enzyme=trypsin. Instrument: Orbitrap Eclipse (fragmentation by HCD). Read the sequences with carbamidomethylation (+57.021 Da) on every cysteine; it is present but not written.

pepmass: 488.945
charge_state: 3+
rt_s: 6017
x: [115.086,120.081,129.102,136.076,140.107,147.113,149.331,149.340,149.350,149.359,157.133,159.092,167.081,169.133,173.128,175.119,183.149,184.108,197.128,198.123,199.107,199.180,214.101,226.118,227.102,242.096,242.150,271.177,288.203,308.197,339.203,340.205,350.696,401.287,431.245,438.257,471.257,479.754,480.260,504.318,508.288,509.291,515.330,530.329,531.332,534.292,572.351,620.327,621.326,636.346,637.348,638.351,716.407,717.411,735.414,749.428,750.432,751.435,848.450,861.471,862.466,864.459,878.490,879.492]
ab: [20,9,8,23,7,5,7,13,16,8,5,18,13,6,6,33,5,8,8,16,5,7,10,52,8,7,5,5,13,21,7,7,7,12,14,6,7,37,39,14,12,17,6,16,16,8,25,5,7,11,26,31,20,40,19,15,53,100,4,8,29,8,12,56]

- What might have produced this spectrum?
  PVPPLPEYGGK[Propionyl]VR
Match confidence: 0.90
Also possible: none

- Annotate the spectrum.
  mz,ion
136.076,imm(Y)
169.133,a2+
175.119,y1+
197.128,b2+
504.318,b5+
515.330,y4+
572.351,y5+
637.348,b12-NH3++
735.414,y6+
864.459,y7+

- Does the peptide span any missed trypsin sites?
  No site was missed.

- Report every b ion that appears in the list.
  b2 and b5.